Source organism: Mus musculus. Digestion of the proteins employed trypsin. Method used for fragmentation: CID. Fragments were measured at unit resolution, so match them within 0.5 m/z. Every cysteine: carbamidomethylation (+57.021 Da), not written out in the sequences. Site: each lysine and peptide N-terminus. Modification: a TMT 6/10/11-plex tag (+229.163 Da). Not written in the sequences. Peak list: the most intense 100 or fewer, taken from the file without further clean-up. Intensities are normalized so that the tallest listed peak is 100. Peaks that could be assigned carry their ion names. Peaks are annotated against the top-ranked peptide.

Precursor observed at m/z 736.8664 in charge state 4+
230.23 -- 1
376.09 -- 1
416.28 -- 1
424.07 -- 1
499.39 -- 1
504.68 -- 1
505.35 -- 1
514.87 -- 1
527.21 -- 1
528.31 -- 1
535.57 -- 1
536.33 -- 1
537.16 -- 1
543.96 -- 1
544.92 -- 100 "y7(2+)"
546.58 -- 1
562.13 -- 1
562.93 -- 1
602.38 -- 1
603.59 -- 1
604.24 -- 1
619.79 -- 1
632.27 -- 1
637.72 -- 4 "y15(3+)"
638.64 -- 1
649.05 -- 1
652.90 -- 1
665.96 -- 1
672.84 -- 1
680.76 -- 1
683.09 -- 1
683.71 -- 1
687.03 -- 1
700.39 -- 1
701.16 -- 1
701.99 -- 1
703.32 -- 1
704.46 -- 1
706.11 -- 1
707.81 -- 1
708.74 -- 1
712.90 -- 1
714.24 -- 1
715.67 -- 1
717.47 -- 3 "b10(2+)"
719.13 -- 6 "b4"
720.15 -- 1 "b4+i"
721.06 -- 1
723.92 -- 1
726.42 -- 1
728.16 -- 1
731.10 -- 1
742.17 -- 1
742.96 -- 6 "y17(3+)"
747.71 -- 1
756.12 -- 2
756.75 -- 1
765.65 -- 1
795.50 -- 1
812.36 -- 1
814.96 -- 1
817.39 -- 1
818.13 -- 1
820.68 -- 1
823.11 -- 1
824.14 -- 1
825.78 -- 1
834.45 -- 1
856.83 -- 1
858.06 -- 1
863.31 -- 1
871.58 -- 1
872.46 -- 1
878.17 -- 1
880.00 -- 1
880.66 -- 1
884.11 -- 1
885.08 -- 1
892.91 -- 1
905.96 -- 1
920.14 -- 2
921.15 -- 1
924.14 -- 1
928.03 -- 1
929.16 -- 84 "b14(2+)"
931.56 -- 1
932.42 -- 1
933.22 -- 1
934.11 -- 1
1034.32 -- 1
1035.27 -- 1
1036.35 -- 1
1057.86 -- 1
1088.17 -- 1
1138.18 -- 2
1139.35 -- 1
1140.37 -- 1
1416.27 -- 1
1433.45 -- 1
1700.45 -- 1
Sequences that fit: {"TICDWEGGREPPNDPCLRGEK": "60%"}
Neutral mass: 2943.436 Da